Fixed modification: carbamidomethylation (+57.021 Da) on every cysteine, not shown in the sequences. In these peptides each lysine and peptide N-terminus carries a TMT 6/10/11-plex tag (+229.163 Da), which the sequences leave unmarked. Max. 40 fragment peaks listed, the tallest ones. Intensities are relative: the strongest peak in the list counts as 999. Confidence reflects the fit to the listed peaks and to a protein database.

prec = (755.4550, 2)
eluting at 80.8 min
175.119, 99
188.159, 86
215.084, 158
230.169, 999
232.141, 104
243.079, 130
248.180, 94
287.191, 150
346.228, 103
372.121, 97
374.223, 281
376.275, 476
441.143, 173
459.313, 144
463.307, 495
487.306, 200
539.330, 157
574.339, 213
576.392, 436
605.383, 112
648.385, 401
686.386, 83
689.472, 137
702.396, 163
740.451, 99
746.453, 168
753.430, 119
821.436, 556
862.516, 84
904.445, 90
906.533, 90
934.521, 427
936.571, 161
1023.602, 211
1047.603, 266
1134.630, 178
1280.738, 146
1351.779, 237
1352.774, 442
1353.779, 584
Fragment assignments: y1 = 376.275; y2 = 463.307; y3 = 576.392; y4 = 689.472; y6 = 936.571; y7 = 1023.602; b1 = 287.191; b2 = 374.223; b3 = 487.306; b4 = 574.339; b6 = 821.436; b7 = 934.521; b8 = 1047.603; b9 = 1134.630; y5-17 = 862.516; a2 = 346.228; a3 = 459.313; prec-18^2 = 746.453; cleaved tag = 230.169
Call: GSLSGW[Trp->Kynurenin]ILSK
Confidence: good
Competing matches: none
PTMs: oxidation to kynurenine on W6
Calculated monoisotopic mass: 1508.8968 Da
Error: -0.9 ppm
Backbone bonds with an ion: 8 of 9
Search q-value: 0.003
Source protein: Calnexin (Canx, P35564)
Precursor neutral mass: 1508.895 Da

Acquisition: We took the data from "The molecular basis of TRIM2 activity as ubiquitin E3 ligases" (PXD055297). The study covers Homo sapiens and Mus musculus. Recorded for this sample: method: TMT isobaric labelling, high pH reversed-phase fractionation, nanoLC-MS/MS DDA; fraction: fraction 7. Digestion: trypsin. MS2 fragmentation method: HCD.